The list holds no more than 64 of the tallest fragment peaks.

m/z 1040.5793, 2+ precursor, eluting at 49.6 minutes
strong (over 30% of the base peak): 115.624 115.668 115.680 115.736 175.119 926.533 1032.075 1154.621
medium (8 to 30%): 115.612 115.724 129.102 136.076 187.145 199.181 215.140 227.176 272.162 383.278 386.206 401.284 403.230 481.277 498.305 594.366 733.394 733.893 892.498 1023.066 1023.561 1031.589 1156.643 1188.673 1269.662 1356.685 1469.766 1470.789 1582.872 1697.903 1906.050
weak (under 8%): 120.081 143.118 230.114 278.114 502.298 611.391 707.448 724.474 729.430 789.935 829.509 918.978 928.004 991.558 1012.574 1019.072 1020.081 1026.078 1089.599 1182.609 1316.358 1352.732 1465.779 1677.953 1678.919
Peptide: LIRDLLSDYVYNLVVER
Confidence: 0.99
Other contenders: none close
Modified residues: none
Molecular formula: C95H154N24O28
Share of listed intensity explained: 59%
Bonds covered: 14 of 16
Protein match: Threonine--tRNA ligase (thrS, Q6M057)
Location: 229-245
Neutral mass: 2079.144 Da
Order not shown by the fragments: V15-E16
Marked peaks:
m/z 926.533: b8
m/z 1154.621: y9
m/z 175.119: y1
m/z 1032.075: precursor-NH3++
m/z 498.305: b4
m/z 199.181: a2
m/z 1356.685: y11
m/z 1031.589: precursor-H2O++
m/z 481.277: b4-NH3
m/z 383.278: b3
m/z 1188.673: b10
m/z 594.366: b5-NH3
m/z 1906.050: b16
m/z 1469.766: y12
m/z 227.176: b2
m/z 892.498: y7
m/z 136.076: imm. Y
m/z 1582.872: y13
m/z 1269.662: y10
m/z 403.230: y3
m/z 1697.903: y14
m/z 386.206: y3-NH3
m/z 733.893: b12++ 13C
m/z 733.394: b12++
m/z 789.935: b13++
m/z 502.298: y4
m/z 729.430: y6
m/z 1089.599: b9
m/z 724.474: b6
m/z 1465.779: b12
m/z 278.114: internal YN
m/z 707.448: b6-NH3
m/z 991.558: y8
m/z 918.978: y15-NH3++
m/z 1677.953: b14
m/z 611.391: b5

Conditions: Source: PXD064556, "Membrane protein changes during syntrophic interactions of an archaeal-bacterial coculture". Species listed for the study: Nitratidesulfovibrio vulgaris str. Hildenborough and Methanococcus maripaludis S2. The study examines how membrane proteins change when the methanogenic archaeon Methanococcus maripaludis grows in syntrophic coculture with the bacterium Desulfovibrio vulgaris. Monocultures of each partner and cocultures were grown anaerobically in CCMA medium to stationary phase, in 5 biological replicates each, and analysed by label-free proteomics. Recorded for this sample: treatment: monoculture; material: whole cells; medium: CCMA medium, anaerobic, 37 °C; time: stationary phase. Proteins were subjected to digestion with trypsin. Acquisition: HCD on Orbitrap Exploris 480.